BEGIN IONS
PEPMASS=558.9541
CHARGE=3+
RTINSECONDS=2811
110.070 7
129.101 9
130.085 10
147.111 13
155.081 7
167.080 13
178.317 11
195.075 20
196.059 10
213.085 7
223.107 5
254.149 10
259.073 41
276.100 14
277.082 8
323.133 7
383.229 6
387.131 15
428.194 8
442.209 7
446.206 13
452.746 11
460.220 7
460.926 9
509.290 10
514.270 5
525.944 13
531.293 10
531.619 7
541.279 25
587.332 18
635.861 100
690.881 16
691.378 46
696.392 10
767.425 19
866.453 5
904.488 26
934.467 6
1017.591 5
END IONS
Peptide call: EM(+15.99)QPGVIHAYTTALK
Certainty: 99%
Mods: oxidation on M2
Elemental formula: C74H119N19O23S
Intensity explained: 69%
Bond coverage: 8 of 14
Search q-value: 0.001
Observed mass: 1673.840 Da
Order not shown by the fragments: E1-M2, G5-V6, Y10-L14
Ions assigned: 635.861 [y_12^2+] | 691.378 [y_13-NH3^2+] | 259.073 [b_2-H2O] | 904.488 [y_8] | 767.425 [y_7] | 587.332 [y_11^2+] | 690.881 [y_13-H2O^2+] | 387.131 [b_3-H2O] | 276.100 [internal M(+15.99)Q] | 446.206 [b_8-NH3^2+] | 147.111 [y_1] | 452.746 [y_8^2+] | 130.085 [y_1-NH3] | 696.392 [y_6] | 254.149 [internal PGV] | 509.290 [y_9^2+] | 129.101 [y_1-H2O] | 277.082 [b_2] | 213.085 [b_2-CH4SO] | 110.070 [immonium H] | 155.081 [internal PG]

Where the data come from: The study covers Yarrowia lipolytica and Rhodotorula toruloides. Recorded for this sample: strain: IFO0880; material: cells; method: label-free data-dependent acquisition, Orbitrap Fusion Lumos. Proteins were cut into peptides with trypsin. Peptides were fragmented with HCD.